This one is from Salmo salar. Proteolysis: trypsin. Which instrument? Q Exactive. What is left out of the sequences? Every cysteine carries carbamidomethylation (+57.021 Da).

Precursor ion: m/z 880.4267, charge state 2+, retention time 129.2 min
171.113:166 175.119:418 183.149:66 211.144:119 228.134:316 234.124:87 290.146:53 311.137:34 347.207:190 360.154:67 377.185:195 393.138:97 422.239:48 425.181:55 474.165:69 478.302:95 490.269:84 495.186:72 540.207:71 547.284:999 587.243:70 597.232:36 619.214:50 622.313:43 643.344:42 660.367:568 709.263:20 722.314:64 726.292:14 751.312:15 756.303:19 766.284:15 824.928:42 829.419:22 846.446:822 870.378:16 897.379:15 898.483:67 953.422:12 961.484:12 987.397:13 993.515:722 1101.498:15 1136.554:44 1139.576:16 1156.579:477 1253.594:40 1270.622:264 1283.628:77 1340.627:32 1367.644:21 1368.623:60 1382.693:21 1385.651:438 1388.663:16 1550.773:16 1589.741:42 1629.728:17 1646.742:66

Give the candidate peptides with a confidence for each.
1. IGGFN(+0.98)NYFWIGLSDR [0.99]

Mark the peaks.
171.113 [b2], 175.119 [y1], 228.134 [b3], 290.146 [y2], 311.137 [int. YF], 360.154 [y3-NH3], 393.138 [int. N(+0.98)NY], 425.181 [int. NYF], 540.207 [int. FN(+0.98)NY], 547.284 [y5], 587.243 [b6-NH3], 643.344 [y6-NH3], 660.367 [y6], 829.419 [y7-NH3], 846.446 [y7], 897.379 [b8-NH3], 993.515 [y8], 1156.579 [y9], 1253.594 [y10-NH3], 1270.622 [y10], 1367.644 [y11-H2O], 1368.623 [y11-NH3], 1385.651 [y11], 1589.741 [y13], 1629.728 [y14-NH3]

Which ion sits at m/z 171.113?
m/z 171.113 is assigned as b2, that is, the first 2 residues (IG), charge 1+.

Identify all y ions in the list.
y1, y2, y5, y6, y7, y8, y9, y10, y11 and y13.